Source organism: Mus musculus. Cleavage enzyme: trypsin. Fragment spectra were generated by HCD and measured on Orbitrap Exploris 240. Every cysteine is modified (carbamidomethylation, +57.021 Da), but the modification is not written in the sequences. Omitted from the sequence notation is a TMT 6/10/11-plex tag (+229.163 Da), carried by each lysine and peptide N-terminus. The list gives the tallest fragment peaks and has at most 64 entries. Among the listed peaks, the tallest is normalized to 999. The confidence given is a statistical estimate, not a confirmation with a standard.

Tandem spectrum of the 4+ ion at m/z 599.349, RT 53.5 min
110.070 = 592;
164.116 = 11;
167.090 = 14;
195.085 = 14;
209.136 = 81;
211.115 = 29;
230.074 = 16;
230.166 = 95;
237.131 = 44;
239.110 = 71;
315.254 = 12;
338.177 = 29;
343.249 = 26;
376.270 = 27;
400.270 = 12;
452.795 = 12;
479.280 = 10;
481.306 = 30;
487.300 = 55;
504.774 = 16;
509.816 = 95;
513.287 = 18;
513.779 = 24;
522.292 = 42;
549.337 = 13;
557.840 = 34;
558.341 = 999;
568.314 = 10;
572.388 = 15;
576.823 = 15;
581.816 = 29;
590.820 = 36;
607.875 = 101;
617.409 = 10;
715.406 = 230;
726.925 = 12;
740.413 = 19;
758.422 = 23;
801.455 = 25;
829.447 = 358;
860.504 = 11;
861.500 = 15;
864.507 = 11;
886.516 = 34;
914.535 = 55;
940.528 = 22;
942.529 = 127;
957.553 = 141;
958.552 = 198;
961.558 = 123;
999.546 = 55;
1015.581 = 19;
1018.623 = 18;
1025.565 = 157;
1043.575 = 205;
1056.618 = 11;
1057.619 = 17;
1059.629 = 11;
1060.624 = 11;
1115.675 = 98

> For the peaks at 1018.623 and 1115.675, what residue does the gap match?
Measured gap 97.052 versus residue mass 97.053: a match to proline (P).

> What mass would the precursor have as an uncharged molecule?
The m/z less the proton mass (1.00728), all multiplied by 4, is 2393.367 Da.

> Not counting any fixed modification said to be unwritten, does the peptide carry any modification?
No, none.

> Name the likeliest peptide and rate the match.
IGSLDNITHVPGGGNKK
Match confidence: 0.99

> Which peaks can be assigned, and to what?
{"558.341": "y7++", "110.070": "H immonium", "829.447": "b6", "715.406": "b5", "1043.575": "b8", "1025.565": "b8-H2O", "942.529": "b7", "607.875": "y8++", "1115.675": "y7", "509.816": "y6++", "230.166": "whole tag", "209.136": "int(HV-CO)", "239.110": "int(TH)", "487.300": "b3", "914.535": "a7", "237.131": "int(HV)", "590.820": "b9++", "481.306": "y5++", "211.115": "int(TH-CO)", "338.177": "int(THV)", "581.816": "b9-H2O++", "376.270": "y1", "343.249": "b1", "801.455": "a6", "1015.581": "a8", "740.413": "int(PGGGNK)", "1018.623": "y6", "230.074": "int(DN)", "400.270": "b2", "452.795": "y4++", "315.254": "a1", "726.925": "y10++"}

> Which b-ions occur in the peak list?
b1, b2, b3, b5, b6, b7, b8 and b9.

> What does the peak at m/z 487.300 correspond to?
Peak at m/z 487.300, assigned b3: the first 3 residues (IGS), charge 1+.

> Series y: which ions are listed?
y1, y4, y5, y6, y7, y8 and y10.

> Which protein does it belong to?
Microtubule-associated protein tau (Mapt, P10637), residues 646 to 662.